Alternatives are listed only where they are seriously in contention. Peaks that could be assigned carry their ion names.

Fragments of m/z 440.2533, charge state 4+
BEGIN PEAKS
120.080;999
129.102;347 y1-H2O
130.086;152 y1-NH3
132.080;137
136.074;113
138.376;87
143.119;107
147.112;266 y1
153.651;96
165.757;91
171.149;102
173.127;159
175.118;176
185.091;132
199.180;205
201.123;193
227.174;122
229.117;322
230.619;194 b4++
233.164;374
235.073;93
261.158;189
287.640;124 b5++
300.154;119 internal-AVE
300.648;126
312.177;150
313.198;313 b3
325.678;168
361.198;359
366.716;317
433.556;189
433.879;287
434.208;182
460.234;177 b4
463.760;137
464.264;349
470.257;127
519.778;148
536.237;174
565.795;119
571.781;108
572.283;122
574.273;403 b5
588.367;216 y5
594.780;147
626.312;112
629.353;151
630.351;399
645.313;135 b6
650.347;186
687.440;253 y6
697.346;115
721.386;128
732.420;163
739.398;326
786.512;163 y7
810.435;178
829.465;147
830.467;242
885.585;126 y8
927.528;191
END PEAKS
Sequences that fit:
1. RGVM(+15.99)NAVEVVVAELKK (very high, 99%)
PTMs: oxidation on M4
Formula: C76H136N22O23S
Calculated monoisotopic mass: 1756.9869 Da
Intensity explained: 24%
Bonds covered: 9 of 15
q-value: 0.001
Species: Caenorhabditis elegans
Neutral mass: 1756.984 Da
Order taken from the database: R1-V3, V7-E8, A12-K15

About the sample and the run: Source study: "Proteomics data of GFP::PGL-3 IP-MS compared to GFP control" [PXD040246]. The analysed material came from Caenorhabditis elegans. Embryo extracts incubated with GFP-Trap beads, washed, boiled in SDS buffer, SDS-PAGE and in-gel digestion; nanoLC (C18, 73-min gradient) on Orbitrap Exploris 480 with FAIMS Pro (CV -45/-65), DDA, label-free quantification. Sample conditions: material: embryos; treatment: heat stress (26 °C); extract: GFP-Trap immunoprecipitation. Proteins were cut into peptides with trypsin. Acquisition: HCD on Orbitrap Exploris 480.